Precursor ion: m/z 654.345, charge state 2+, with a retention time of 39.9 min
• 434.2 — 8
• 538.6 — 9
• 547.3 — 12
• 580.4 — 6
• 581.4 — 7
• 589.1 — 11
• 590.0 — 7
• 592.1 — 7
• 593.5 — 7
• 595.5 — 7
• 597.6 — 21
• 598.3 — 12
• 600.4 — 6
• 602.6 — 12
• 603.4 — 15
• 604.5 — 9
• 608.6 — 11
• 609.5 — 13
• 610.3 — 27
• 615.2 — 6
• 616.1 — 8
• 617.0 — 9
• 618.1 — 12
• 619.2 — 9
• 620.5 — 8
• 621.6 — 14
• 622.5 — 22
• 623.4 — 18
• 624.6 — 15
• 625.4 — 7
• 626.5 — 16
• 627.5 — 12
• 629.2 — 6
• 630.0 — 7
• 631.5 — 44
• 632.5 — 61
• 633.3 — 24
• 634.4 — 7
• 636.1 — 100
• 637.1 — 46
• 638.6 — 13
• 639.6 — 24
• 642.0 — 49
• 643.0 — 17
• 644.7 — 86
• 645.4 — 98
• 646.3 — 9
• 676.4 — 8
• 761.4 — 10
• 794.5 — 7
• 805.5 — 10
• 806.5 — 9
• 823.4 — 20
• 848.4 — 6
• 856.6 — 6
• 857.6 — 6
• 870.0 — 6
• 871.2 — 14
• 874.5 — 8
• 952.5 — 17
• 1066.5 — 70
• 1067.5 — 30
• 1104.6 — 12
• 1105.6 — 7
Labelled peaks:
  434.2 y4
  547.3 y5 +L
  676.4 y6 +E
  823.4 y7 +F
  952.5 y8 +E
  1066.5 y9 +N
  632.5 b5
  761.4 b6 +E
  874.5 b7 +L
  1104.6 b9 +TE
  856.6 b7-H2O
  645.4 parent-H2O²⁺
  633.3 b5 13C
  1067.5 y9 13C
  1105.6 b9 13C
Leading candidate: LKNEFELTEGK - 0.99
Molecular formula: C58H94N14O20 | Intensity explained: 33% | Backbone bonds with an ion: 7 of 10 | From protein: Heat shock protein 90 (Heat shock protein HtpG)(High temperature protein G) (htpG, Q18D10) | Residues: 302-312 | Species: Clostridioides difficile | Precursor neutral mass: 1306.675 Da | Order not fixed by the main ion series: L1-K2, T8-E9, G10-K11

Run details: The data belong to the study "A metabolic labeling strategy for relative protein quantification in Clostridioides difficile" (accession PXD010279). The sample material stems from Clostridioides difficile 630. Conditions of this sample: strain: 630Δerm; material: cells; extract: cytosolic protein fraction; medium: brain heart infusion (BHI) complex medium; time: early stationary phase; internal standard: 15N-labelled cells grown on 15N-CDCM. Protein digestion was performed with trypsin. The spectra come from LTQ Orbitrap Velos, and fragmentation was by CID. Expect fragment mass errors of up to 0.5 m/z.